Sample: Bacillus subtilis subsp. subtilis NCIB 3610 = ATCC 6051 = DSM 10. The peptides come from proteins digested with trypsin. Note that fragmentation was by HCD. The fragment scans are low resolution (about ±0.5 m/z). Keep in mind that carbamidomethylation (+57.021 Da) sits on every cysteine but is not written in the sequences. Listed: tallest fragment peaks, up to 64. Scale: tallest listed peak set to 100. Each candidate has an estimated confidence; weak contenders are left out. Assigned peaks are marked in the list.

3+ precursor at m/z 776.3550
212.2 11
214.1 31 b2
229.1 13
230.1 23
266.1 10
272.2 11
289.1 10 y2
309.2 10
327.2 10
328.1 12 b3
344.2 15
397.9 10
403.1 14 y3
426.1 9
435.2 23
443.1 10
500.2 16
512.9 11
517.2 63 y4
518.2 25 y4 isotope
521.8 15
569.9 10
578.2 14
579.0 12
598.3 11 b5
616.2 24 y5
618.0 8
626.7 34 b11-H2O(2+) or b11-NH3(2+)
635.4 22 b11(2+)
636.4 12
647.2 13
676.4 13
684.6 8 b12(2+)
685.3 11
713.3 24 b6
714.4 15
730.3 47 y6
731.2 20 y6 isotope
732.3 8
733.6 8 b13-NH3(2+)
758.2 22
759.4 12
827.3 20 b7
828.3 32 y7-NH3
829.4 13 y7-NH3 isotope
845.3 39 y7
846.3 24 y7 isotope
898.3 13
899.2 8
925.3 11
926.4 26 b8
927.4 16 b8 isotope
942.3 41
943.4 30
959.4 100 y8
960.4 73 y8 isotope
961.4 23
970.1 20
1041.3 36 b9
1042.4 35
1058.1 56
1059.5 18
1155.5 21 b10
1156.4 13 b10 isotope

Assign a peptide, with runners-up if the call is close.
NVNNRDNVDNNVNDNVNNNR (0.99)

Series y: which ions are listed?
y2, y3, y4, y5, y6, y7 and y8.

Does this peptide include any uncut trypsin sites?
Yes, 1: after R5.

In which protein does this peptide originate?
Probable spore germination lipoprotein YhcN (yhcN, P54598), residues 51 to 70.

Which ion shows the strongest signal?
m/z 959.4 represents y8, namely the last 8 residues (NDNVNNNR), charge 1+.